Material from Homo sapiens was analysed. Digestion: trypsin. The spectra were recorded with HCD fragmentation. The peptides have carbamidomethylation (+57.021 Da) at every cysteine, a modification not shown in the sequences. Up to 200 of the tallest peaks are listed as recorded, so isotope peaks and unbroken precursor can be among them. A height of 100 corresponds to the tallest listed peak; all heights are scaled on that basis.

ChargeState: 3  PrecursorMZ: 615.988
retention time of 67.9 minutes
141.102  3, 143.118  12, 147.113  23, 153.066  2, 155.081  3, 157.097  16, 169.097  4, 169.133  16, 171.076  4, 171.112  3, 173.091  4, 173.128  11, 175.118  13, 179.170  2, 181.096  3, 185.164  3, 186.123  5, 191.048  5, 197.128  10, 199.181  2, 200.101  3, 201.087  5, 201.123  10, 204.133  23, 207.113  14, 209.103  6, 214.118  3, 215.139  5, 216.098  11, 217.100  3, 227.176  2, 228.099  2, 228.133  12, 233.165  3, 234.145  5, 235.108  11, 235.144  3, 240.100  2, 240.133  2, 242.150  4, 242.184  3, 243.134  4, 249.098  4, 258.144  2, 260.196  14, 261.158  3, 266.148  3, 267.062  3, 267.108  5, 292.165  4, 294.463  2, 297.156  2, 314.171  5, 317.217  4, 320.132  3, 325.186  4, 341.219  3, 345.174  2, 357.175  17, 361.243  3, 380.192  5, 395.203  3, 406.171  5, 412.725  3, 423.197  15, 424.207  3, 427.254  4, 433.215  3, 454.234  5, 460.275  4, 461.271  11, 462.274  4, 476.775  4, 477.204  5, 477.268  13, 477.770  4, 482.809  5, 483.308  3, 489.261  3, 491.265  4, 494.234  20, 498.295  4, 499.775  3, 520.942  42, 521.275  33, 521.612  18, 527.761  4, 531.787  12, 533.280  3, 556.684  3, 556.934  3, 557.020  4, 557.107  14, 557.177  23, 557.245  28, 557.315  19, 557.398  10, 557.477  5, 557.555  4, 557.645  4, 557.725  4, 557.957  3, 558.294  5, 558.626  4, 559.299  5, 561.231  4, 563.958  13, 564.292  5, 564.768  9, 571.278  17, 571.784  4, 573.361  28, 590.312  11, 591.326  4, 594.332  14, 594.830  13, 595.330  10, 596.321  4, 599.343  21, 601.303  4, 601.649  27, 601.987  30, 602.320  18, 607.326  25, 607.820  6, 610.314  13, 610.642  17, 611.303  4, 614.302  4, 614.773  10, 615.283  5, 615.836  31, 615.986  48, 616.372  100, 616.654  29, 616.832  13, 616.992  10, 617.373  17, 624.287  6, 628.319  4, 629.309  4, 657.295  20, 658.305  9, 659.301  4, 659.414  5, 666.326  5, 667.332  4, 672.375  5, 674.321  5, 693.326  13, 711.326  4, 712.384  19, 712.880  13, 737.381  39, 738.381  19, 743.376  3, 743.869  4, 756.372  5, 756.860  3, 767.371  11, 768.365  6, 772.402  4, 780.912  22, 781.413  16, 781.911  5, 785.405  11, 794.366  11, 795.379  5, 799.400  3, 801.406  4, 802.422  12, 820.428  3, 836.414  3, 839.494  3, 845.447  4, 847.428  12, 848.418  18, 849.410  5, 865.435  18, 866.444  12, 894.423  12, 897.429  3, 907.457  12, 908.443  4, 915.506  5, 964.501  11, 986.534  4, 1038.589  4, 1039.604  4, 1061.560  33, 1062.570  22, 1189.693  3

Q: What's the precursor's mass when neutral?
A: Result 1844.942 Da; calc: (m/z − 1.00728) × 3.

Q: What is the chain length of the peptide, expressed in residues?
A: 16 residues in total.

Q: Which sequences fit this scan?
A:
1. (+43.01)-LEHAYKPVQFEGSLGK, 99%

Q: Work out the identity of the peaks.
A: 147.113 [y1]; 204.133 [y2]; 317.217 [y3]; 461.271 [y5]; 590.312 [y6]; 737.381 [y7]; 865.435 [y8]; 964.501 [y9]; 1061.560 [y10]; 712.384 [y13++]; 780.912 [y14++]; 520.942 [y14+++]; 563.958 [y15+++]; 157.097 [b1]; 423.197 [b3]; 494.234 [b4]; 657.295 [b5]; 491.265 [b8++]; 186.123 [y2-H2O]; 847.428 [y8-H2O]; 848.418 [y8-NH3]; 772.402 [y14-NH3++]; 756.372 [b13-H2O++]; 756.860 [b13-NH3++]; 258.144 [a2]; 395.203 [a3]; 610.314 [parent-NH3+++]; 615.986 [parent+++]; 325.186 [internal-PVQ]; 462.274 [y5 isotope]; 521.275 [y14+++ isotope]; 521.612 [y14+++ 2nd isotope]; 564.292 [y15+++ isotope]; 712.880 [y13++ isotope]; 738.381 [y7 isotope]; 781.413 [y14++ isotope]; 781.911 [y14++ 2nd isotope]; 866.444 [y8 isotope]; 1062.570 [y10 isotope]